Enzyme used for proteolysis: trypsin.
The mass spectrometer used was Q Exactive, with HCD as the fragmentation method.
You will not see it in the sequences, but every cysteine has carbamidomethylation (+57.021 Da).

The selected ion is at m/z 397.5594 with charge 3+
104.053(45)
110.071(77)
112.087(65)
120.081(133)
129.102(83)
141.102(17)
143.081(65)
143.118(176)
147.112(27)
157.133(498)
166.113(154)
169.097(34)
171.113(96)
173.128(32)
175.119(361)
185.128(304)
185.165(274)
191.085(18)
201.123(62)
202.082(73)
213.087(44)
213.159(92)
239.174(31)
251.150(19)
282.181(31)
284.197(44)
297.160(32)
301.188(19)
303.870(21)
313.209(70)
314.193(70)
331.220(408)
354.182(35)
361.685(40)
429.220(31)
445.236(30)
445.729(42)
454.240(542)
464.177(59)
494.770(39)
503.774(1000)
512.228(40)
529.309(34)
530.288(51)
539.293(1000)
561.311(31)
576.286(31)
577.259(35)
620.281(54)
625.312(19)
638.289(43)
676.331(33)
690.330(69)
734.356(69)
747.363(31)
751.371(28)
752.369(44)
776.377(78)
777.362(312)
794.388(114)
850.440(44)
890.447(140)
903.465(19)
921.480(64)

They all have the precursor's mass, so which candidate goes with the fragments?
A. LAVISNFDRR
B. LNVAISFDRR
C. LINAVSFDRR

Candidate A. b and y ions matched to peaks: 11 for A, 5 for B and 6 for C.

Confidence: 0.99
Explained peaks: 175.119 (y1), 331.220 (y2), 166.113 (y2^2+), 297.160 (y4^2+), 354.182 (y5^2+), 794.388 (y6), 454.240 (y7^2+), 503.774 (y8^2+), 539.293 (y9^2+), 185.128 (b2), 284.197 (b3), 313.209 (y2-H2O), 314.193 (y2-NH3), 429.220 (y3-NH3), 576.286 (y4-NH3), 690.330 (y5-NH3), 776.377 (y6-H2O), 777.362 (y6-NH3), 890.447 (y7-NH3), 445.236 (y7-H2O^2+), 445.729 (y7-NH3^2+), 494.770 (y8-H2O^2+), 530.288 (y9-H2O^2+), 157.133 (a2), 143.118 (int. AV-CO), 171.113 (int. AV), 173.128 (int. IS-CO), 185.165 (int. VI-CO), 201.123 (int. IS), 202.082 (int. SN), 213.159 (int. VI), 464.177 (int. SNFD), 112.087 (imm R-NH3), 120.081 (imm F)